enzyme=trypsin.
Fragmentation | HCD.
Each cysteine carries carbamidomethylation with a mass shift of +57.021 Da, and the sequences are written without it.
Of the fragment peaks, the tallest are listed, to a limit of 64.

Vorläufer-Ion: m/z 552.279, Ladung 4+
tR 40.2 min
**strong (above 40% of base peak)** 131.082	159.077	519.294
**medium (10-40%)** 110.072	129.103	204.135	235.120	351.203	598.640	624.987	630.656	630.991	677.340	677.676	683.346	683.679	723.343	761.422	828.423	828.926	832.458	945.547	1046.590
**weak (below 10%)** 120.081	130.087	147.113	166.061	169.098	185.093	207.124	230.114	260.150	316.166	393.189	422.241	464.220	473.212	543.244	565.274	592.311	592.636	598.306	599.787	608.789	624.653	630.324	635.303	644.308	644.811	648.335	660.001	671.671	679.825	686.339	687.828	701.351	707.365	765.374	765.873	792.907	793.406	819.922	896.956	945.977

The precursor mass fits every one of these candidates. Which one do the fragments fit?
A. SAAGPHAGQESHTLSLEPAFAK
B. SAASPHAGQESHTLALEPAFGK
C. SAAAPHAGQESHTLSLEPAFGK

It's B: SAASPHAGQESHTLALEPAFGK.

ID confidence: 99%
Assignments:
| m/z | ion |
|---|---|
| 131.08 | a2+ |
| 519.29 | y5+ |
| 159.08 | b2+ |
| 630.99 | y18+++ iso1 |
| 204.14 | y2+ |
| 832.46 | y8+ |
| 351.20 | y3+ |
| 683.68 | y20+++ iso1 |
| 235.12 | PH internal |
| 630.66 | y18+++ |
| 110.07 | imm. H |
| 828.93 | y16++ iso1 |
| 945.55 | y9+ |
| 598.64 | y17+++ iso1 |
| 1046.59 | y10+ |
| 683.35 | y20+++ |
| 761.42 | y7+ |
| 828.42 | y16++ |
| 723.34 | b15++ |
| 129.10 | y1-H2O+ |
| 793.41 | y15++ iso1 |
| 648.34 | y6+ |
| 598.31 | y17+++ |
| 120.08 | imm. F |
| 630.32 | y6-H2O+ |
| 169.10 | PA internal |
| 393.19 | ASPH internal |
| 792.91 | y15++ |
| 260.15 | y5++ |
| 422.24 | y4+ |
| 147.11 | y1+ |
| 896.96 | y17++ |
| 316.17 | PAF internal |
| 207.12 | PH-CO internal |
| 230.11 | b3+ |
| 185.09 | SP internal |
| 687.83 | b14++ |
| 130.09 | y1-NH3+ |